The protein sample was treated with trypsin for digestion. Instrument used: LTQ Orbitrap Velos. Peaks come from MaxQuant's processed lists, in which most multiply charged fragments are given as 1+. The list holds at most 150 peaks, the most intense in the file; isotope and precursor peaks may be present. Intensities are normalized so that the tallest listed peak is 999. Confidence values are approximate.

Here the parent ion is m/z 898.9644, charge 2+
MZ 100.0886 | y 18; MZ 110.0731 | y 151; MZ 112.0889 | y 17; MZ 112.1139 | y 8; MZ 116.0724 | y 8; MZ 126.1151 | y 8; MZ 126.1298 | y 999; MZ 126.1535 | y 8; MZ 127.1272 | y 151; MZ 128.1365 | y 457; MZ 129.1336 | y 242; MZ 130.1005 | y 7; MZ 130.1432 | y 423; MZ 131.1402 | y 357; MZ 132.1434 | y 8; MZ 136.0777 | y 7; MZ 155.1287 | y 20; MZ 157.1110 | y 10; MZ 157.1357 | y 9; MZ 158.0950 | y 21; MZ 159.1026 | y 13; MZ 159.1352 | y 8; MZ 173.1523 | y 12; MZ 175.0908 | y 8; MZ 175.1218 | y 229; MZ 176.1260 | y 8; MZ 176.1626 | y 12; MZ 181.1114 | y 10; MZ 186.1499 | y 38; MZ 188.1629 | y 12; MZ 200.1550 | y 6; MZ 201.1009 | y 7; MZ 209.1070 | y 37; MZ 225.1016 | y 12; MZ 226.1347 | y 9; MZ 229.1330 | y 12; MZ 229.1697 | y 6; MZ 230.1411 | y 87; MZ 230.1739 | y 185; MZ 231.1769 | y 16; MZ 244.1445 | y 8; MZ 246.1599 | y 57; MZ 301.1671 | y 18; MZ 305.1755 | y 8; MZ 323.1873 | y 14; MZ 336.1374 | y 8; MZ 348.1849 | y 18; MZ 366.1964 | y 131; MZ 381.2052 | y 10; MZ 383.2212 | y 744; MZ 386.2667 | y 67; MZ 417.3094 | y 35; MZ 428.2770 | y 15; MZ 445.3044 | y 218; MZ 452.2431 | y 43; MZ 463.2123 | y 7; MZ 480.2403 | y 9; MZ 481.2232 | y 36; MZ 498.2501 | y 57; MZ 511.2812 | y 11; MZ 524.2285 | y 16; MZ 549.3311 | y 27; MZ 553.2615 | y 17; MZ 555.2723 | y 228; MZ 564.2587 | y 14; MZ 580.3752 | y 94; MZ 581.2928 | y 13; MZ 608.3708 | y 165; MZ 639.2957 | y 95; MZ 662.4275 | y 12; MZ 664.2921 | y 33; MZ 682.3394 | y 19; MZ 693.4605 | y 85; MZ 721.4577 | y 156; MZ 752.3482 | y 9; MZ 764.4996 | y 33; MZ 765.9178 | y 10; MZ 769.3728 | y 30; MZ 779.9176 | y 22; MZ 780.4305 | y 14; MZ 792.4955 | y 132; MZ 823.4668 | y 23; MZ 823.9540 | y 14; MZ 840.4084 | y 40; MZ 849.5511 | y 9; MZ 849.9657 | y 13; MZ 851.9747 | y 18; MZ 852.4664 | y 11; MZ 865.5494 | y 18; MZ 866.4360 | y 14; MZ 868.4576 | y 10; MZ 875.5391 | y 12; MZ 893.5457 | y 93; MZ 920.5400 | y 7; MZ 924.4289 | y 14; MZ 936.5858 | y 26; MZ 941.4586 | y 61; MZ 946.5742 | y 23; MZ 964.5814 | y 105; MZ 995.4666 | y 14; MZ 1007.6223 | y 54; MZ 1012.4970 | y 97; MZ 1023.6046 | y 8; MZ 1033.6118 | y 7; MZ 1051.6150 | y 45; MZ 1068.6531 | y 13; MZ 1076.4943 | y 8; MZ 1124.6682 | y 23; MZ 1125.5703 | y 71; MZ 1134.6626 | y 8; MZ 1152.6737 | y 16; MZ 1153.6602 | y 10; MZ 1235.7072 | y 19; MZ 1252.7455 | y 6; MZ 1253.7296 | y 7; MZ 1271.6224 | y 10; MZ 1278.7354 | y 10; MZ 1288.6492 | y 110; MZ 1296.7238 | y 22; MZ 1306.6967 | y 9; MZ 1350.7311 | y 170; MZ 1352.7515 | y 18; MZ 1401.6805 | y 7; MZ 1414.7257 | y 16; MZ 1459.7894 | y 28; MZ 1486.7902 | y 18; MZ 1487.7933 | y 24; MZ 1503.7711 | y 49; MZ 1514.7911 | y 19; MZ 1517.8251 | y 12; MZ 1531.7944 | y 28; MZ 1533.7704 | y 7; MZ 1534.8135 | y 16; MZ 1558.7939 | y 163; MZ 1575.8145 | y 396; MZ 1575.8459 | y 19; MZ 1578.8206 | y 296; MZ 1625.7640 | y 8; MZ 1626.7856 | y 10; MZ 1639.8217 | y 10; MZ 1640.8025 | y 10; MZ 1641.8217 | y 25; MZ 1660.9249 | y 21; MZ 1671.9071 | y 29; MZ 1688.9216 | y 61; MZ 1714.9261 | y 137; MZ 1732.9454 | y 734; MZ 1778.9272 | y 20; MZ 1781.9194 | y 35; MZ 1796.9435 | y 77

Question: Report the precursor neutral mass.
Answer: Result 1795.914 Da; calc: (m/z − 1.00728) × 2.

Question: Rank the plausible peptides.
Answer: {"SK(+229.16)YLATASTM(+15.99)DHAR": 0.99}

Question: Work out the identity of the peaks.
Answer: imm H at 110.0731, imm R-NH3 at 112.0889, reporter at 126.1151, reporter at 126.1298, reporter at 127.1272, reporter at 128.1365, reporter at 129.1336, reporter at 130.1432, reporter at 131.1402, reporter iso1 at 132.1434, imm Y at 136.0777, y1-H2O at 157.1110, y1-NH3 at 158.0950, y1 at 175.1218, y1 iso1 at 176.1260, y2-NH3 at 229.1330, intact tag at 230.1739, intact tag iso1 at 231.1769, y2 at 246.1599, y3-NH3 at 366.1964, y3 at 383.2212, a2 at 417.3094, b2-NH3 at 428.2770, b2 at 445.3044, y4-H2O at 480.2403, y4-NH3 at 481.2232, y4 at 498.2501, a3 at 580.3752, y5-CH4SO at 581.2928, b3 at 608.3708, y6-CH4SO at 682.3394, a4 at 693.4605, b4 at 721.4577, a5 at 764.4996, y7-CH4SO at 769.3728, b5 at 792.4955, y8-CH4SO at 840.4084, a6 at 865.5494, b6-H2O at 875.5391, b6 at 893.5457, a7 at 936.5858, y9-CH4SO at 941.4586, b7-H2O at 946.5742, b7 at 964.5814, y10-CH4SO at 1012.4970, b8-H2O at 1033.6118, b8 at 1051.6150, y10 at 1076.4943, a9 at 1124.6682, b9-H2O at 1134.6626, b9 at 1152.6737, b10-CH4SO at 1235.7072, y12-CH4SO at 1288.6492, b11-CH4SO at 1350.7311, b11 at 1414.7257, b12-CH4SO at 1487.7933, b12-H2O at 1533.7704, p at 1796.9435

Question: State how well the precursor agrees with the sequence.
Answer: Theoretical m/z 898.9618; mass error +2.9 ppm.